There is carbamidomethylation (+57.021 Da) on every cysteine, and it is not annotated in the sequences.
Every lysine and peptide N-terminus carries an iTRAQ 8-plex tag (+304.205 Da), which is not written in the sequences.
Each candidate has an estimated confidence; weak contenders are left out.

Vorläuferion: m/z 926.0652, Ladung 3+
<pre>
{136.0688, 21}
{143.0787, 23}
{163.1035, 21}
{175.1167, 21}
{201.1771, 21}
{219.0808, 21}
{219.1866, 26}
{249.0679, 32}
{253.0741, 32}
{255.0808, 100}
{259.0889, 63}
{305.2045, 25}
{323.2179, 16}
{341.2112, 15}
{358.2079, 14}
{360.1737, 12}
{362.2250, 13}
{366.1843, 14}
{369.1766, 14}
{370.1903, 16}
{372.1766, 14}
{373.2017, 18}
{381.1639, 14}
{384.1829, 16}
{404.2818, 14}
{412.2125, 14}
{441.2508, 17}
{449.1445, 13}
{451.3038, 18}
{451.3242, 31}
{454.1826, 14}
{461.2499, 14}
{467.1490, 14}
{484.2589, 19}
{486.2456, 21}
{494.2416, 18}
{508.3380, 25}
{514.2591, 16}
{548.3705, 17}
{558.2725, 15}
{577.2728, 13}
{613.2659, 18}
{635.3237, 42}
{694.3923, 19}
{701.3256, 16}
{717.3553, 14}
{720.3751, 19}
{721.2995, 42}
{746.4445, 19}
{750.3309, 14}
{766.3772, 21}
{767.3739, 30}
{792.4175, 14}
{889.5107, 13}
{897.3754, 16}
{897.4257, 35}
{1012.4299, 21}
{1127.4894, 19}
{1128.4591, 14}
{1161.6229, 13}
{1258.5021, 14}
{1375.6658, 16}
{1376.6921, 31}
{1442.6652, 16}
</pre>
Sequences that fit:
* TNDMMDDENALLQQALAMSMDD - 75%
Neutral mass: 2775.174 Da
Annotation: 249.0679: y2; 467.1490: y4; 635.3237: b3; 766.3772: b4; 897.4257: b5; 1012.4299: b6

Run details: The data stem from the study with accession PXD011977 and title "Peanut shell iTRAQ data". The sample was prepared from Arachis hypogaea. Sample details: run type: fraction series; material: shell; extract: high-pH reversed-phase peptide fraction; itraq channels: mixed treatment conditions. The digesting enzyme was trypsin. Spectrometer: TripleTOF 5600.